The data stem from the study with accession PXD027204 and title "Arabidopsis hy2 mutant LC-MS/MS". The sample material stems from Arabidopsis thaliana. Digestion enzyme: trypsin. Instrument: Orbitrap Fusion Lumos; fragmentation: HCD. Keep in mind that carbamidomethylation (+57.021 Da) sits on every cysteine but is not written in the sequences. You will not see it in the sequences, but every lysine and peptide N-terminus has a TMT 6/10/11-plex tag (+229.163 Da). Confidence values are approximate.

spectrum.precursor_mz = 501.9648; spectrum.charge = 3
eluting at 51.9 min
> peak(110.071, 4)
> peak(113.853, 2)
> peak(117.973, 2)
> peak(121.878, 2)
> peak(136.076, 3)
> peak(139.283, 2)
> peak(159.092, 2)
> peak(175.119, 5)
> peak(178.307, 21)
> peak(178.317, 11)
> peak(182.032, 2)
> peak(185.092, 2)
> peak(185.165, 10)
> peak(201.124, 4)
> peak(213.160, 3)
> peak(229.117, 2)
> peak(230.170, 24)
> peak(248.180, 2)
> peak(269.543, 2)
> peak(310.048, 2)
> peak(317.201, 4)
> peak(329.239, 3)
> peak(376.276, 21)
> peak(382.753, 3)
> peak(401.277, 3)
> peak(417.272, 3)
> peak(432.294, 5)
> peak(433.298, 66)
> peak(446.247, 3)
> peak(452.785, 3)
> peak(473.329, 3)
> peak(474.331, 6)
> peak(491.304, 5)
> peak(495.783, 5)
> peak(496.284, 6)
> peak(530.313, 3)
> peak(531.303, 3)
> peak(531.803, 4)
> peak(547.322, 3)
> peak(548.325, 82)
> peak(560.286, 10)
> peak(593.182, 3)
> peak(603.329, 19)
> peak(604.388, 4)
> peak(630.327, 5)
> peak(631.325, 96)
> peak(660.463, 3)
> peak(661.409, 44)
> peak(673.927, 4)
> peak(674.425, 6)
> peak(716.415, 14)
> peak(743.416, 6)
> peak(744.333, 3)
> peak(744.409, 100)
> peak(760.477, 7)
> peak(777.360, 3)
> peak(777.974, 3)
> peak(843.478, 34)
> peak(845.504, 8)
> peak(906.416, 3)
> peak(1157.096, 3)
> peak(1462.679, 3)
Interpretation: SEGGAIVIDGK
Estimated confidence: 99%
Modified residues: only the fixed ones | Formula: C60[13C]8H116N14[15N]2O21 | Calculated monoisotopic mass: 1502.8710 Da | Mass error: +1.0 ppm | Explained intensity: 77% | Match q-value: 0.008 | Measured neutral mass: 1502.873 Da | Order taken from the database: none
Peak assignments: y1 376.276 | y2 433.298 | y3 548.325 | y4 661.409 | y5 760.477 | b1 317.201 | b2 446.247 | b4 560.286 | b5 631.325 | b6 744.409 | b7 843.478 | y3-H2O 530.313 | y3-NH3 531.303 | a5 603.329 | a6 716.415 | parent-NH3+++ 496.284 | int(IV-CO) 185.165 | int(ID-CO) 201.124 | int(IV) 213.160 | int(ID) 229.117 | tag ion 230.170